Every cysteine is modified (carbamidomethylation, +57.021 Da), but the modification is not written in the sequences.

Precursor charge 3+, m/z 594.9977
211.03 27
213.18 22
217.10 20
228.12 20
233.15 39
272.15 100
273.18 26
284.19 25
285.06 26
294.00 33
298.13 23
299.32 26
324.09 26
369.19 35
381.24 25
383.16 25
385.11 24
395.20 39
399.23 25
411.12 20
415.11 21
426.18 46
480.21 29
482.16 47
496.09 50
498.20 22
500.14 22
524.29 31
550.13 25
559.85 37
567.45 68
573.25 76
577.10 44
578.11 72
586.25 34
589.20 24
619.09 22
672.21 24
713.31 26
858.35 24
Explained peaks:
y2 +PR: 272.15
y3 +P: 369.19
y4 +G: 426.18
y5 +F: 573.25
y6 +V: 672.21
y8 +GE: 858.35
b2 +DT: 217.10
b4 +VV: 415.11
b7 +QGI: 713.31
b3-H2O: 298.13
parent-H2O^3+: 589.20
Proposed peptides:
- DTVVQGIVLGEVFGPPR: 0.99
Molecular formula: C81H131N21O24
Theoretical neutral mass: 1781.9676 Da
Mass error: +2.1 ppm
Protein: Membrane protein YqfB (yqfB, P54467)
Location: 109-125
Observed mass: 1781.971 Da

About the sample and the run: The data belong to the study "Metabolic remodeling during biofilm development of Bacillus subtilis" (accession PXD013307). This one is from Bacillus subtilis subsp. subtilis NCIB 3610 = ATCC 6051 = DSM 10. The sample: strain: NCIB 3610; material: pellicle biofilm cells; time: 28 h. The proteins underwent trypsin digestion. Fragmentation = HCD. Expect fragment mass errors of up to 0.5 m/z.